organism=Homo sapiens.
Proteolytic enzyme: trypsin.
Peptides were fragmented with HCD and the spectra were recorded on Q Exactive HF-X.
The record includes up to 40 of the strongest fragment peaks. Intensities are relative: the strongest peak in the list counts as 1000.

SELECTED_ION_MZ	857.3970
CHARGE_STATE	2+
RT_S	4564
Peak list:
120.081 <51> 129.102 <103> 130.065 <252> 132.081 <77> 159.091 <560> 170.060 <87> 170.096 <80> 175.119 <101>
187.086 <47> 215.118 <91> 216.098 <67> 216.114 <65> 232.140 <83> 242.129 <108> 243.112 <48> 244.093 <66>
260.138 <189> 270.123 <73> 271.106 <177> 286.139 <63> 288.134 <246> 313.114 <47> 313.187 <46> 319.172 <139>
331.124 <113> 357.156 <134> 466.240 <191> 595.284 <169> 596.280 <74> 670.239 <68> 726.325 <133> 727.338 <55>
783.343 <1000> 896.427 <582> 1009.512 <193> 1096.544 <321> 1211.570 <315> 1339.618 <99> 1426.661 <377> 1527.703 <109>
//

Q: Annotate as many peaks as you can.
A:
| m/z | ion |
|---|---|
| 783.343 | y7 |
| 896.427 | y8 |
| 159.091 | imm(W) |
| 1426.661 | y13 |
| 1096.544 | y10 |
| 1211.570 | y11 |
| 288.134 | b2 |
| 1009.512 | y9 |
| 466.240 | y4 |
| 260.138 | a2 |
| 595.284 | y5 |
| 319.172 | y3 |
| 357.156 | b3-18 |
| 726.325 | y6 |
| 331.124 | internal SQD |
| 1527.703 | y14 |
| 175.119 | y1 |
| 1339.618 | y12 |
| 232.140 | y2 |
| 270.123 | b2-18 |
| 216.098 | internal SQ |
| 244.093 | internal QD |
| 120.081 | imm(F) |
| 313.114 | internal SQD-18 |

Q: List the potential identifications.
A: WTSQDSLLGMEFSGR - secure

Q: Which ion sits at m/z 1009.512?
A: The signal at m/z 1009.512 is annotated y9: the last 9 residues (LLGMEFSGR), charge 1+.